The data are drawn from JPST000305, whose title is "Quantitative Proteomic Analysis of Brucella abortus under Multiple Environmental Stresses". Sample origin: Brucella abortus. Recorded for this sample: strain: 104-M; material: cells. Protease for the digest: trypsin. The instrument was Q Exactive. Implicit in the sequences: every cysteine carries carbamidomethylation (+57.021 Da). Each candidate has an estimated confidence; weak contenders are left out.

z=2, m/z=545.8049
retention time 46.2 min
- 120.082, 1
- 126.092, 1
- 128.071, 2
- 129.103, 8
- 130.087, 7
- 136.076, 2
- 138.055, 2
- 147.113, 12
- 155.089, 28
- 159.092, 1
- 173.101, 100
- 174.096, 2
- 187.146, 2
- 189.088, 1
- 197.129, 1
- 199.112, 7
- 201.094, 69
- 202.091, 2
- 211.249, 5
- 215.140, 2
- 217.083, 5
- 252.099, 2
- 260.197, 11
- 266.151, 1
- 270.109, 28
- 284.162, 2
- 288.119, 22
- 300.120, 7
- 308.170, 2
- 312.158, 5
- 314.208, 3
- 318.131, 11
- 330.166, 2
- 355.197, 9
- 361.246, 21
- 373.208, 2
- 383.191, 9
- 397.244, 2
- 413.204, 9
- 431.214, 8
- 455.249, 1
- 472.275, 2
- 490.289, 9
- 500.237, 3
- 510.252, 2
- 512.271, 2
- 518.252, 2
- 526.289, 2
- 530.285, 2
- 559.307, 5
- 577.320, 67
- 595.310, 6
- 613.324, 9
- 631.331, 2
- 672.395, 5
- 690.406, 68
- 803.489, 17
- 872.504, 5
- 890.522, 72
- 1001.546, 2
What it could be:
#1 AESLISETLK (99%)
Modified residues: none
Intensity explained: 60%
Bond coverage: 8 of 9
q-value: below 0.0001
Protein: Alanine--tRNA ligase (alaS, Q57CU0)
Organism: Brucella abortus
Measured neutral mass: 1089.595 Da
Order taken from the database: A1-E2
Explained peaks: 129.103 (y1-H2O), 130.087 (y1-NH3), 147.113 (y1), 187.146 (int TL-CO), 189.088 (int ES-CO), 197.129 (int TL-H2O), 215.140 (int TL), 217.083 (int ES), 260.197 (y2), 270.109 (b3-H2O), 288.119 (b3), 300.120 (int SET-H2O), 312.158 (int ESL-H2O), 314.208 (int SLI), 318.131 (int SET), 330.166 (int ESL), 361.246 (y3), 383.191 (b4-H2O), 431.214 (int ISET), 472.275 (y4-H2O), 490.289 (y4), 559.307 (y5-H2O), 577.320 (y5), 672.395 (y6-H2O), 690.406 (y6), 803.489 (y7), 872.504 (y8-H2O), 890.522 (y8), 1001.546 (y9-H2O)